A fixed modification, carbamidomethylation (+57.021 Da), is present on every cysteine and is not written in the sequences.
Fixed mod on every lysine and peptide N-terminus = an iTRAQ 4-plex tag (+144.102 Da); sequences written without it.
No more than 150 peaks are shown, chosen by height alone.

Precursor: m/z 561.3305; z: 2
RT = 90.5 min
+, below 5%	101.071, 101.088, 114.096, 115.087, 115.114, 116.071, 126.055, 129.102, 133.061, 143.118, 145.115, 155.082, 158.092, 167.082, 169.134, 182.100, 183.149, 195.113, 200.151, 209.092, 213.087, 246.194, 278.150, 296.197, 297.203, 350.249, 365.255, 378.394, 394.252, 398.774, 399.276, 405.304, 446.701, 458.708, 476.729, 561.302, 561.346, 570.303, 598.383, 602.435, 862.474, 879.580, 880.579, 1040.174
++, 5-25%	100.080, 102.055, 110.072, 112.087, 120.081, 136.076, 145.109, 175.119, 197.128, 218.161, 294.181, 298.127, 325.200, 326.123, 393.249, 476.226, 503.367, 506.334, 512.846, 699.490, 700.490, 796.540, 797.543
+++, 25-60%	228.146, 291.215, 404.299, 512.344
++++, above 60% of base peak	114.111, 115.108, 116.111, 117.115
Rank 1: T(+79.97)PPVVIK [99%]
Formula: C44[13C]6H89N10[15N]2O14P | Matched intensity: 75% | Backbone bonds with an ion: 6 of 6 | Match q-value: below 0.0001 | Source protein: Synapse-associated protein 1 (Syap1, Q9D5V6) | Protein's organism: Mus musculus | Measured neutral mass: 1120.646 Da | Order taken from the database: none
Matched peaks:
tag reporter 116.111
tag reporter 115.108
tag reporter 117.115
tag reporter 114.111
y1+ 291.215
prec-H3PO4++ 512.344
y2+ 404.299
y6+ 796.540
b1+ 326.123
y5+ 699.490
PPVV internal 393.249
tag ion 145.109
b2-H3PO4+ 325.200
y3+ 503.367
prec-H3PO4++ M+1 512.846
PV internal 197.128
a1+ 298.127
y6+ M+1 797.543
PPVVI internal 506.334
PPV internal 294.181
y5+ M+1 700.490
PV-CO internal 169.134
y6++ 398.774
y5++ 350.249
y4+ 602.435
PP internal 195.113
PVV internal 296.197
PPVV internal M+1 394.252
tag reporter 115.114
y6++ M+1 399.276
y2+ M+1 405.304

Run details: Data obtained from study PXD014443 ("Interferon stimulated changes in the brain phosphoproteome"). Origin (species): Mus musculus. The sample: material: primary astrocytes; extract: singly phosphorylated peptides; fraction: 2. Proteolytic enzyme: trypsin. Spectrometer: Q Exactive.